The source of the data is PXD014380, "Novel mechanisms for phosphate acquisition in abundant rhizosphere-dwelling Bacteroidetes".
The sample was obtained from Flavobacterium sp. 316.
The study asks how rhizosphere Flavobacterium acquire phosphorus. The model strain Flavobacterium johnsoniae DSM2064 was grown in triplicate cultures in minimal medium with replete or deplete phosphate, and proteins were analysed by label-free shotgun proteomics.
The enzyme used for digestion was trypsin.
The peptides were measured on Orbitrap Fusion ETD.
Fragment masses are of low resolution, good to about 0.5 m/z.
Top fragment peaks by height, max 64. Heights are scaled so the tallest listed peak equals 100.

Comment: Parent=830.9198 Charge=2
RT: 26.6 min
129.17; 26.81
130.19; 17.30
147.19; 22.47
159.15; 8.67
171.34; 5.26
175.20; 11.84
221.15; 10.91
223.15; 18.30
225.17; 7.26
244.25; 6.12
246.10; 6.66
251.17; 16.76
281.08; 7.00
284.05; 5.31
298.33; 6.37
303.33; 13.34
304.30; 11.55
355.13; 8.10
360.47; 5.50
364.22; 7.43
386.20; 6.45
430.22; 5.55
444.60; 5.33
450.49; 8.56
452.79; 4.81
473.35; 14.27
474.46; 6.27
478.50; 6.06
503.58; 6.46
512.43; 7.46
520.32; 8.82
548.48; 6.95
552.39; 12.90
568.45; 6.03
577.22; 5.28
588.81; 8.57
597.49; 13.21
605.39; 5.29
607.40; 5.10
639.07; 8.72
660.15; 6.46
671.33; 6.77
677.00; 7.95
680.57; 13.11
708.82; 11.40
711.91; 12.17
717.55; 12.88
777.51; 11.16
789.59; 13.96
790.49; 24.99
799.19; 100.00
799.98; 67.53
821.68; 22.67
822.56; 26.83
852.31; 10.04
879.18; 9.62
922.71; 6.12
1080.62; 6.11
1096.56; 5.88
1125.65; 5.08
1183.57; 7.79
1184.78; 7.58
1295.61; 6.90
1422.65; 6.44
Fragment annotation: 147.19 is y1 +K, 246.10 is y2 +V, 303.33 is y3 +G, 450.49 is y4 +M(ox), 478.50 is y9++, 251.17 is b2 +HI, 364.22 is b3 +I, 922.71 is b8, 129.17 is y1-H2O, 223.15 is a2, 1096.56 is a10, 520.32 is b4 or y5-NH3
ID: HIIRGEDTTTSM(ox)GVK (near certain)
Modified residues: oxidation on M12; Chemical formula: C68H117N21O25S; Precursor mass error: +0.0 ppm; Backbone bonds with an ion: 8 of 14